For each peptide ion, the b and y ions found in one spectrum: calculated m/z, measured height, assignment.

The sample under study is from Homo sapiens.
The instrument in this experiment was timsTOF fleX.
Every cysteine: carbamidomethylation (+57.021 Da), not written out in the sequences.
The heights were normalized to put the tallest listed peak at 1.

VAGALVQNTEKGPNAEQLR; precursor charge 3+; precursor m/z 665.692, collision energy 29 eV
1. 412.255	0.69 (b5)
2. 414.222	0.73 (y7(2+))
3. 416.262	0.97 (y3)
4. 511.324	0.72 (b6)
5. 678.847	1.00 (y12(2+))
6. 742.876	0.27 (y13(2+))
7. 848.952	0.56 (y15(2+))
8. 884.458	0.27 (y8)
9. 912.982	0.63 (y17(2+))
10. 948.500	0.88 (y18(2+))

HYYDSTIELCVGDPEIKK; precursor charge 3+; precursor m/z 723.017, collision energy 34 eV
1. 275.208	0.13 (y2)
2. 301.130	0.14 (b2)
3. 307.697	0.35 (y5(2+))
4. 384.153	0.16 (b6(2+))
5. 388.292	0.08 (y3)
6. 393.721	0.12 (y7(2+))
7. 440.695	0.18 (b7(2+))
8. 443.256	0.16 (y8(2+))
9. 464.193	0.08 (b3)
10. 505.217	0.38 (b8(2+))
11. 517.334	0.09 (y4)
12. 523.271	0.12 (y9(2+))
13. 561.759	0.25 (b9(2+))
14. 579.220	0.13 (b4)
15. 579.813	0.21 (y10(2+))
16. 614.387	0.68 (y5)
17. 641.774	0.12 (b10(2+))
18. 644.334	0.11 (y11(2+))
19. 666.252	0.26 (b5)
20. 691.308	0.04 (b11(2+))
21. 700.876	0.04 (y12(2+))
22. 719.819	0.15 (b12(2+))
23. 729.414	0.17 (y6)
24. 751.400	0.12 (y13(2+))
25. 767.299	0.69 (b6)
26. 777.332	0.09 (b13(2+))
27. 786.436	1.00 (y7)
28. 794.916	0.10 (y14(2+))
29. 825.859	0.08 (b14(2+))
30. 852.430	0.07 (y15(2+))
31. 880.384	0.47 (b7)
32. 885.504	0.63 (y8)
33. 890.380	0.07 (b15(2+))
34. 933.961	0.36 (y16(2+))
35. 946.922	0.07 (b16(2+))
36. 1009.426	0.55 (b8)
37. 1010.970	0.13 (b17(2+))
38. 1015.493	0.24 (y17(2+))
39. 1045.535	0.33 (y9)
40. 1122.510	0.20 (b9)
41. 1158.619	0.12 (y10)
42. 1282.541	0.04 (b10)
43. 1287.661	0.05 (y11)
44. 1381.609	0.03 (b11)
45. 1438.631	0.06 (b12)
46. 1553.658	0.06 (b13)

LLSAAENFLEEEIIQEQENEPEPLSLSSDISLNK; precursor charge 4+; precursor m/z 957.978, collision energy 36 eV
1. 261.156	0.38 (y2)
2. 456.282	0.52 (b5)
3. 461.272	0.62 (y4)
4. 532.285	0.55 (y10(2+))
5. 574.356	0.91 (y5)
6. 585.324	0.20 (b6)
7. 637.354	0.66 (y12(2+))
8. 689.383	1.00 (y6)
9. 699.367	0.31 (b7)
10. 750.401	0.29 (y14(2+))
11. 776.415	0.42 (y7)
12. 846.436	0.62 (b8)
13. 863.447	0.15 (y8)
14. 871.944	0.45 (y16(2+))
15. 936.465	0.51 (y17(2+))
16. 959.520	0.63 (b9)
17. 976.531	0.32 (y9)
18. 1000.495	0.84 (y18(2+))
19. 1063.563	0.55 (y10)
20. 1065.016	0.64 (y19(2+))
21. 1088.562	0.48 (b10)
22. 1129.045	0.38 (y20(2+))
23. 1185.587	0.61 (y21(2+))
24. 1217.605	0.50 (b11)
25. 1273.700	0.37 (y12)
26. 1346.647	0.25 (b12)
27. 1459.731	0.28 (b13)
28. 1499.795	0.24 (y14)